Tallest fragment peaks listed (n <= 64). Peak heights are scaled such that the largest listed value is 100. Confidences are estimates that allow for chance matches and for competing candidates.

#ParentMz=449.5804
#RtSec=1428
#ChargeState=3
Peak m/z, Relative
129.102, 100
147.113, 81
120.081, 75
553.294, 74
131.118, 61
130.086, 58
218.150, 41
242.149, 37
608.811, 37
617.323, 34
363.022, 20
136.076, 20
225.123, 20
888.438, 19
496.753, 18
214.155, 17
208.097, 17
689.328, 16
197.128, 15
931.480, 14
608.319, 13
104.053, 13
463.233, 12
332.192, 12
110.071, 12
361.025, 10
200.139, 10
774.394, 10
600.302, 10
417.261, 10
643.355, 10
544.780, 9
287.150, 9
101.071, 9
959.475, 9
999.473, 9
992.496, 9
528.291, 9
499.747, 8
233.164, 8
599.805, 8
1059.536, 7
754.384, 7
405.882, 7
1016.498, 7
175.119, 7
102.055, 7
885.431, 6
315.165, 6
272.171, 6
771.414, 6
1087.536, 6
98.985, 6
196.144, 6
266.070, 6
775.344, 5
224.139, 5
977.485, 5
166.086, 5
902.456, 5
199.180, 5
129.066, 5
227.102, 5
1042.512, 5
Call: IQLFRPEMNAK
Certainty: 0.99
Other possibilities: none in contention
Chemical formula: C60H99N17O16S | Theoretical neutral mass: 1345.7176 Da | Explained intensity: 65% | Residues the ladder does not order: F4-R5, P6-E7
Fragment matches: [(101.07, "imm. Q"), (102.06, "imm. E"), (104.05, "imm. M"), (120.08, "imm. F"), (129.10, "y1-H2O"), (130.09, "y1-NH3"), (147.11, "y1"), (200.14, "y2-H2O"), (214.16, "a2"), (218.15, "y2"), (224.14, "b2-H2O"), (225.12, "b2-NH3"), (227.10, "internal PE"), (242.15, "b2"), (315.17, "y3-NH3"), (332.19, "y3"), (417.26, "internal LFR"), (463.23, "y4"), (496.75, "y8++"), (544.78, "y9-NH3++"), (553.29, "y9++"), (608.32, "y10-H2O++"), (608.81, "y10-NH3++"), (617.32, "y10++"), (689.33, "y6"), (992.50, "y8")]

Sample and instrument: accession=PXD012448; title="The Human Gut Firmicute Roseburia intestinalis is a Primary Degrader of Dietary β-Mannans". Organism of origin: Roseburia intestinalis L1-82. The sample: strain: L1-82; genome: PRJNA30005; medium: YCFA with 0.5% glucose; time: mid-exponential phase. enzyme=trypsin. These are HCD spectra acquired on Q Exactive.